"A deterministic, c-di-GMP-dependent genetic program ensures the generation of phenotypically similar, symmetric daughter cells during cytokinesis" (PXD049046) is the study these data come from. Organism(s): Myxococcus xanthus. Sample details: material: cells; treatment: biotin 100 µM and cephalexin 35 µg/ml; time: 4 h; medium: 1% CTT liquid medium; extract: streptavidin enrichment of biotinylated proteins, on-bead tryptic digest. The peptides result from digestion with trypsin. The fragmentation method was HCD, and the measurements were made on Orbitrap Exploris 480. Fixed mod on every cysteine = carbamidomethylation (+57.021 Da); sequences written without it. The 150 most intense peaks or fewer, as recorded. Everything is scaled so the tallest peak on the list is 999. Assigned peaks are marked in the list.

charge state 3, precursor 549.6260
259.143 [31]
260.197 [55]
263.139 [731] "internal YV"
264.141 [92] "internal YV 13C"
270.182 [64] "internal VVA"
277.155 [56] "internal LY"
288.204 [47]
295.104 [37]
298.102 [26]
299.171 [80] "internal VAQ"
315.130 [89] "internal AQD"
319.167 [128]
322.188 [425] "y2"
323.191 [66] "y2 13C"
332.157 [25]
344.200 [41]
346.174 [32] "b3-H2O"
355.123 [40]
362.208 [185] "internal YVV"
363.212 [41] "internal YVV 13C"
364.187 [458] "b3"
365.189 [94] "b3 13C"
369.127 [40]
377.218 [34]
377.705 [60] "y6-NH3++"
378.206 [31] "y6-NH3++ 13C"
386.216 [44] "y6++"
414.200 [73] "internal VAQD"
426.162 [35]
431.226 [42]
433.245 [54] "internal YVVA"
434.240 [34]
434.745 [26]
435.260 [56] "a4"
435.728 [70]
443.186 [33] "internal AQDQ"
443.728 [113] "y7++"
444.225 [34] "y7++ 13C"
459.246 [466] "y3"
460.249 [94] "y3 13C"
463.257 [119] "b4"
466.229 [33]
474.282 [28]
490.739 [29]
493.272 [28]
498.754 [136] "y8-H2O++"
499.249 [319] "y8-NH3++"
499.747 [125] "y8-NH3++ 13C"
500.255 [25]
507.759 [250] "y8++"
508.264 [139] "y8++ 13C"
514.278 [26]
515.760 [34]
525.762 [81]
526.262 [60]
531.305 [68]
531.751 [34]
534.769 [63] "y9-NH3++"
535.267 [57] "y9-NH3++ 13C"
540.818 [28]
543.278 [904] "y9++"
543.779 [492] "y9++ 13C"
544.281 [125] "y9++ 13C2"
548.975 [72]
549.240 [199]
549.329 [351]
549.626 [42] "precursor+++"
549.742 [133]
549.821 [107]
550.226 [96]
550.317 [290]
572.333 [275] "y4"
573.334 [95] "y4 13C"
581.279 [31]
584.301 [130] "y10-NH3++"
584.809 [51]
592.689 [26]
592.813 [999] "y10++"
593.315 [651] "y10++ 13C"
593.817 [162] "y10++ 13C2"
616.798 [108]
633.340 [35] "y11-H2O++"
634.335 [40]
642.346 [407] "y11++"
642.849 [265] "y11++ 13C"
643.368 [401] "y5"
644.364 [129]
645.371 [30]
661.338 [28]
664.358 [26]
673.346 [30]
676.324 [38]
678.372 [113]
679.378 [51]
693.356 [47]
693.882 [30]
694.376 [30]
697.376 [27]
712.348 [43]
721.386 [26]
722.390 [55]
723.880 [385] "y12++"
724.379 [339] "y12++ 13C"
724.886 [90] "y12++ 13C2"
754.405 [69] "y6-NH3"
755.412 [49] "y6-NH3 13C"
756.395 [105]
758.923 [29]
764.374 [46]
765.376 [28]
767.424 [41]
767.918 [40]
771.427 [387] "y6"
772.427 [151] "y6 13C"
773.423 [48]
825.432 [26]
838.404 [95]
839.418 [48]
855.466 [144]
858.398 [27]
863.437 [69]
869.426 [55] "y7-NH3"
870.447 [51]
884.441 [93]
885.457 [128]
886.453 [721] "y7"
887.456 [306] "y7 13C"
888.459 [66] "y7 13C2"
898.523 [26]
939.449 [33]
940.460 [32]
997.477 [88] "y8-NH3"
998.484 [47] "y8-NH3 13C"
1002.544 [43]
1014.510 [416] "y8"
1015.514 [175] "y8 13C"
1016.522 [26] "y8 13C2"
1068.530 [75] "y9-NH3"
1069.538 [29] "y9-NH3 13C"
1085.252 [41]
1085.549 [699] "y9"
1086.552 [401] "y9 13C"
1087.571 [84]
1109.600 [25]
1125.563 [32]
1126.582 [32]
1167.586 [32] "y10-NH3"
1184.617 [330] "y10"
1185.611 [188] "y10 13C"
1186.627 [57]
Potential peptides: {"SLYVVAQDQALHFR": "99%"}
Mass error: -0.9 ppm
Share of listed intensity explained: 75%
Bonds covered: 11 of 13
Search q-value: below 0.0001
Precursor neutral mass: 1645.856 Da